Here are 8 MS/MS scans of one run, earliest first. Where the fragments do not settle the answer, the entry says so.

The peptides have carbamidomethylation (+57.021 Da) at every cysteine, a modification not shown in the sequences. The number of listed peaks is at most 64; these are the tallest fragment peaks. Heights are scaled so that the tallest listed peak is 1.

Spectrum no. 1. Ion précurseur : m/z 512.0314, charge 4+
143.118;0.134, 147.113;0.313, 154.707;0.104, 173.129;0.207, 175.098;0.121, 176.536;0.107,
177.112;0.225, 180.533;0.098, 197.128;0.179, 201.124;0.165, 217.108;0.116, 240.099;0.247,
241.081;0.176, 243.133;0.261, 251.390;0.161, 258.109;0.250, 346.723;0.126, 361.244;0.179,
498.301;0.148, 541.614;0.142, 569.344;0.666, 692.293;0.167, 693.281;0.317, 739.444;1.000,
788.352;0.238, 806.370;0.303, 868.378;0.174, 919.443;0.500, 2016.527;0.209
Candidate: QEIDHSLLEQLGIAHTLK (90%)
Elemental formula: C90H149N25O29; Error: +0.6 ppm
Matched peaks: y1 (147.113); int. SL-28 (173.129); int. SL (201.124); b2-18 (240.099); b2-17 (241.081); int. EI (243.133); b2 (258.109); y3 (361.244); y4 (498.301); y5 (569.344); b6-18 (692.293); b6-17 (693.281); y7 (739.444); b7-17 (806.370); b8-17 (919.443)

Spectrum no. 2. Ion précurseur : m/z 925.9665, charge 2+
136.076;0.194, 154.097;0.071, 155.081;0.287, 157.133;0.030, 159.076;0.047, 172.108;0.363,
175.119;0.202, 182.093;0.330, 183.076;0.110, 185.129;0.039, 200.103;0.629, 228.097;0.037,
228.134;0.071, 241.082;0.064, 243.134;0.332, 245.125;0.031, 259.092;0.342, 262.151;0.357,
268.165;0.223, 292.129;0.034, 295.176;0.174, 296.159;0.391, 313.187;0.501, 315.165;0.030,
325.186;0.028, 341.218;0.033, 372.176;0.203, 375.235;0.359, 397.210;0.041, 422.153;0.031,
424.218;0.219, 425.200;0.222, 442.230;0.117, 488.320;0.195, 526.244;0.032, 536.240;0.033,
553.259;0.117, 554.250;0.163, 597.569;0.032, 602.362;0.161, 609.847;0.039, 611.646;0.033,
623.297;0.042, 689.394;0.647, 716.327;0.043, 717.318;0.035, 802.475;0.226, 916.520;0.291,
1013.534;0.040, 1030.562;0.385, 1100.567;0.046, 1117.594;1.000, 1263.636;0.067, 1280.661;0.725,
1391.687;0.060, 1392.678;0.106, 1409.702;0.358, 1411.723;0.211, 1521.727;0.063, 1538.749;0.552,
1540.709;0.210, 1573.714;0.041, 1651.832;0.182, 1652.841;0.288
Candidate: QAIEEYSNNISNLLSR (99%)
Elemental formula: C78H127N23O29; Error: +0.8 ppm
Matched peaks: immonium Y (136.076); int. AI-28 (157.133); a2 (172.108); y1 (175.119); b2-18 (182.093); b2-17 (183.076); int. AI (185.129); b2 (200.103); int. NI (228.134); int. EE-18 (241.082); int. IE (243.134); y2-17 (245.125); int. EE (259.092); y2 (262.151); b3-18 (295.176); b3-17 (296.159); b3 (313.187); int. NIS (315.165); int. NLL (341.218); int. IEE (372.176); y3 (375.235); int. EEY (422.153); b4-18 (424.218); b4-17 (425.200); b4 (442.230); y4 (488.320); b5-18 (553.259); b5-17 (554.250); y5 (602.362); y6 (689.394); b6-18 (716.327); b6-18 13C (717.318); y7 (802.475); y8 (916.520); y9-17 (1013.534); y9 (1030.562); y10-17 (1100.567); y10 (1117.594); y11-17 (1263.636); y11 (1280.661); y12-18 (1391.687); y12-17 (1392.678); y12 (1409.702); y13-17 (1521.727); y13 (1538.749); y14 (1651.832); y14 13C (1652.841)

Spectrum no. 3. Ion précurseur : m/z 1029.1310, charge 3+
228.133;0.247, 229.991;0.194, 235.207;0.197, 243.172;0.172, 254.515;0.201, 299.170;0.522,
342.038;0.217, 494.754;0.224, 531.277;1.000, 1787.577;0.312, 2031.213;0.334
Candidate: ALNIDFSSLYSDPDGDFPNHHPDPSEAK (60%) or none of these (40%)
Matched peaks: int. LN (228.133); b3 (299.170); y5 (531.277)

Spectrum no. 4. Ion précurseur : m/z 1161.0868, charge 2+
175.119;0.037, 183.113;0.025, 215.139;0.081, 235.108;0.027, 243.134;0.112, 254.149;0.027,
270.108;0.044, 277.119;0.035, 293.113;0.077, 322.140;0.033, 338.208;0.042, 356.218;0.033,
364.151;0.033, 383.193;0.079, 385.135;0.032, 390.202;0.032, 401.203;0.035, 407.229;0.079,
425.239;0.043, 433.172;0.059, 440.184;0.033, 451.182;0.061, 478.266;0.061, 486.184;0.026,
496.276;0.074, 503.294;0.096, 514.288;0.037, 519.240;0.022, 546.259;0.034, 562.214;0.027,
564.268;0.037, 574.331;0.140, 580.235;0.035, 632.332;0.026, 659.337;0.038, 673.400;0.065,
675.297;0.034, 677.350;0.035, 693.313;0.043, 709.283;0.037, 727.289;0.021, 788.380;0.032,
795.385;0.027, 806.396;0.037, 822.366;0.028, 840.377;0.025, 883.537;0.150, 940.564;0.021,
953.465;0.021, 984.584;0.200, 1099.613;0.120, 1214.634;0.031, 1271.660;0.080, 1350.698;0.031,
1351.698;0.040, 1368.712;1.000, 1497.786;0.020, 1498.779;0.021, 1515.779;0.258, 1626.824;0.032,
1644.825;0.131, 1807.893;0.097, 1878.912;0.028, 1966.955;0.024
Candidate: ELLSAYEFPGDDTPIVAGSALR (99%)
Elemental formula: C104H161N25O35; Error: +0.2 ppm
Matched peaks: y1 (175.119); a2 (215.139); int. AY (235.108); b2 (243.134); int. PGD (270.108); int. EF (277.119); int. YE (293.113); int. SAY (322.140); b3-18 (338.208); b3 (356.218); int. AYE (364.151); int. PGDD (385.135); b4-18 (425.239); int. YEF (440.184); int. SAYE (451.182); int. PGDDT (486.184); b5-18 (496.276); y5 (503.294); b5 (514.288); y6 (574.331); b6-18 (659.337); y7 (673.400); b6 (677.350); b7-18 (788.380); b7 (806.396); y9 (883.537); b8 (953.465); y10 (984.584); y11 (1099.613); y12 (1214.634); y13 (1271.660); y14-18 (1350.698); y14-17 (1351.698); y14 (1368.712); y15 (1515.779); y16-18 (1626.824); y16 (1644.825); y17 (1807.893); y18 (1878.912)

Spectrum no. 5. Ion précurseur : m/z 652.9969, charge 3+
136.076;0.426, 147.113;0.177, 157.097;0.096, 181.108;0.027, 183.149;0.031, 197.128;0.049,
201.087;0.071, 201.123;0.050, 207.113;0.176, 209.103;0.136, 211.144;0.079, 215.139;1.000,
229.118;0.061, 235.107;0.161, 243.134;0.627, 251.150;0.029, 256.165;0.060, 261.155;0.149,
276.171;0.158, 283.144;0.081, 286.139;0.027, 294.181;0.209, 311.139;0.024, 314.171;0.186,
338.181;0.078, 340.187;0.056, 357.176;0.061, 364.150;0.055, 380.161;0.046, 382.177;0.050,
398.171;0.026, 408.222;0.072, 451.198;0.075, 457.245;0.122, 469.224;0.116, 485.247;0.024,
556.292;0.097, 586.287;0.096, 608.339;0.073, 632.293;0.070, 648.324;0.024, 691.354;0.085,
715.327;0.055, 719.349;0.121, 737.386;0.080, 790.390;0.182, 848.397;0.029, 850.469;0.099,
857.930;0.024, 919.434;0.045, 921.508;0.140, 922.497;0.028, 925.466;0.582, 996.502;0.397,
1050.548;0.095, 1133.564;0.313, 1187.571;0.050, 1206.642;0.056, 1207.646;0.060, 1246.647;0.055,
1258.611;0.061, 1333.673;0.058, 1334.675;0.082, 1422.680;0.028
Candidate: IEAYFSLHAPLEEYFK (99%)
Elemental formula: C95H133N19O26; Error: +1.0 ppm
Matched peaks: immonium Y (136.076); y1 (147.113); int. HA-28 (181.108); int. PL-28 (183.149); int. EA (201.087); int. SL (201.123); int. AY-28 (207.113); int. HA (209.103); int. PL (211.144); a2 (215.139); int. AY (235.107); b2 (243.134); int. LH (251.150); y2-18 (276.171); int. YF-28 (283.144); y2 (294.181); int. YF (311.139); b3 (314.171); int. SLH (338.181); int. PLE (340.187); int. EAY (364.150); int. YFS-18 (380.161); int. AYF (382.177); int. YFS (398.171); y3 (457.245); int. PLEE (469.224); int. FSLH (485.247); y4 (586.287); int. PLEEY (632.293); y5 (715.327); y14(2+) (857.930); y7 (925.466); y8 (996.502); y9 (1133.564); y10 (1246.647); y11 (1333.673); y11 13C (1334.675)

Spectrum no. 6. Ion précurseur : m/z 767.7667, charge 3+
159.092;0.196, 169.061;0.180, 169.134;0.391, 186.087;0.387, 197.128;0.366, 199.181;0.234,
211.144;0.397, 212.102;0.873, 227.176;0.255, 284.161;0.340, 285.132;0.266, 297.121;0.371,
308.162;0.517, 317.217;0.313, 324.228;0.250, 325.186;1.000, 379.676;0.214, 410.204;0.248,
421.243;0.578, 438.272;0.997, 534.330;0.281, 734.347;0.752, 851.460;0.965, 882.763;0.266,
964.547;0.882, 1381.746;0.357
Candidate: NPLLIPVSSGPYVIASFDVGKK (60%) or none of these (40%)
Matched peaks: int. PV-28 (169.134); int. PV (197.128); int. LL-28 (199.181); int. PL (211.144); b2 (212.102); int. LL (227.176); int. PVS (284.161); b3-17 (308.162); int. PLL (324.228); b3 (325.186); b4-17 (421.243); b4 (438.272); b5-17 (534.330); y8 (851.460); y9 (964.547)

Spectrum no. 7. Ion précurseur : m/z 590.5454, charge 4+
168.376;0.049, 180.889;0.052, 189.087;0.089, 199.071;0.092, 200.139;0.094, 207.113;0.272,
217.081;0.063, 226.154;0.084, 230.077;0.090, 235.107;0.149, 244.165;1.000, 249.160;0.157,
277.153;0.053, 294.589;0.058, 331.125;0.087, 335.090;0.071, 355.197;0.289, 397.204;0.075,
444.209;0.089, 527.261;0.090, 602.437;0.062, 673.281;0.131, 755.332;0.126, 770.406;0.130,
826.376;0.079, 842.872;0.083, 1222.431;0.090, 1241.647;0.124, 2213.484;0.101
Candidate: DTNLNDVLYAIDNQHFIEPK (90%)
Elemental formula: C105H159N27O35; Error: +1.4 ppm
Matched peaks: a2 (189.087); b2-18 (199.071); int. YA-28 (207.113); b2 (217.081); y2-18 (226.154); int. ND (230.077); int. YA (235.107); y2 (244.165); int. LY-28 (249.160); int. LY (277.153); b3 (331.125); y3-18 (355.197); b4 (444.209); int. HFIE (527.261); b6 (673.281)

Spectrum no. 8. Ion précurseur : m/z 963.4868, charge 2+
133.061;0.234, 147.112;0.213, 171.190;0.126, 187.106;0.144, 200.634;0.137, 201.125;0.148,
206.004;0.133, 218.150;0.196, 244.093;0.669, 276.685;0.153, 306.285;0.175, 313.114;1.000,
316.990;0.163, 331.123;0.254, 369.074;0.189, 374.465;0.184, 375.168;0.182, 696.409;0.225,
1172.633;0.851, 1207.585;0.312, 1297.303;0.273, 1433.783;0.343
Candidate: DQSYFLYALEHEVIAK (90%)
Elemental formula: C90H132N20O27; Error: +1.0 ppm
Matched peaks: y1 (147.112); y2-17 (201.125); y2 (218.150); b2 (244.093); b3-18 (313.114); b3 (331.123); y6 (696.409); y10 (1172.633)

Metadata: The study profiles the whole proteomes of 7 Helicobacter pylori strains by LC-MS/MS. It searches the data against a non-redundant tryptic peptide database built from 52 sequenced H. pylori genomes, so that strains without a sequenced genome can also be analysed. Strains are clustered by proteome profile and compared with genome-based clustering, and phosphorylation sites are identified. Experimental condition: organism: Helicobacter pylori. Proteolysis was carried out with trypsin.